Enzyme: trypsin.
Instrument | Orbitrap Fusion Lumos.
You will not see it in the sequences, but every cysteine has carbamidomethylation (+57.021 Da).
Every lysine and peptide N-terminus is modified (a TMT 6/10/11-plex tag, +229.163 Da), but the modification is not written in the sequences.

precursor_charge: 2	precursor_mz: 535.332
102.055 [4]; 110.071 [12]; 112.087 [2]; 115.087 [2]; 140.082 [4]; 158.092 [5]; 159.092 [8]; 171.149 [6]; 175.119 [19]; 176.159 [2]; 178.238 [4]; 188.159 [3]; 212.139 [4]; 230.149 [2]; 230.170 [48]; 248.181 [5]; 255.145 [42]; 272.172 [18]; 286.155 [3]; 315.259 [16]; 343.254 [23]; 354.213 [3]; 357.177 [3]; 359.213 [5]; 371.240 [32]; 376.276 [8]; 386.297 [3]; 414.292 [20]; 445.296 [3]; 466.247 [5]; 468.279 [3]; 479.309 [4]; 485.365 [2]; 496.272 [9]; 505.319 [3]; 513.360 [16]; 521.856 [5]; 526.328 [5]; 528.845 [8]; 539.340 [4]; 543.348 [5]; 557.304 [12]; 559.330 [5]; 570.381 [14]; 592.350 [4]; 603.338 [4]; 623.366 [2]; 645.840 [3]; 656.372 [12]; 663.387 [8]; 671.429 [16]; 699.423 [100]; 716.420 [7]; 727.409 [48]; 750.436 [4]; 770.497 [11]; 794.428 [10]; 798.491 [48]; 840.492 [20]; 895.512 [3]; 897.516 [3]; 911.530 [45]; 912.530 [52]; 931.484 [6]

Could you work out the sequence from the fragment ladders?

With m/z 535.332 and charge 2+, the precursor has a neutral mass of 1068.649 Da.

The y series goes from the C-terminus, and its starting value is water plus a proton (19.018):
y1 175.119: +156.101 = R
y2 272.172: +97.053 = P
y3 371.240: +99.068 = V
y(n) 557.304: +186.064 = a gap (could be W, or A + D, or E + G, in either order)
y(n) 656.372: +99.068 = V
y(n) 727.409: +71.037 = A
Interval from the last y ion to the full peptide (MH+): 342.25 = L/I with the terminal +229.16

From the N-terminus, the b series, with one proton (1.007) as its origin:
b1 343.254: +342.247 = L/I with the terminal +229.16
b2 414.292: +71.038 = A
b3 513.360: +99.068 = V
b4 570.381: +57.021 = G
b5 699.423: +129.042 = E
b6 798.491: +99.068 = V
MH+ less water exceeds the last b ion by 253.16, corresponding to a gap (could be P + R, in either order)

LAVGEVPR matches; calculated mass 1068.649 Da. These steps cannot tell L from I.

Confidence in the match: 0.99
Peak annotations: 102.055 is Imm-E, 112.087 is Imm-R-NH3, 158.092 is y1-NH3, 175.119 is y1, 230.170 is intact tag, 255.145 is y2-NH3, 272.172 is y2, 315.259 is a1, 343.254 is b1, 354.213 is y3-NH3, 357.177 is int(AVGE), 371.240 is y3, 386.297 is a2, 414.292 is b2, 485.365 is a3, 513.360 is b3, 526.328 is parent-H2O^2, 557.304 is y5, 570.381 is b4, 656.372 is y6, 671.429 is a5, 699.423 is b5, 727.409 is y7, 770.497 is a6, 798.491 is b6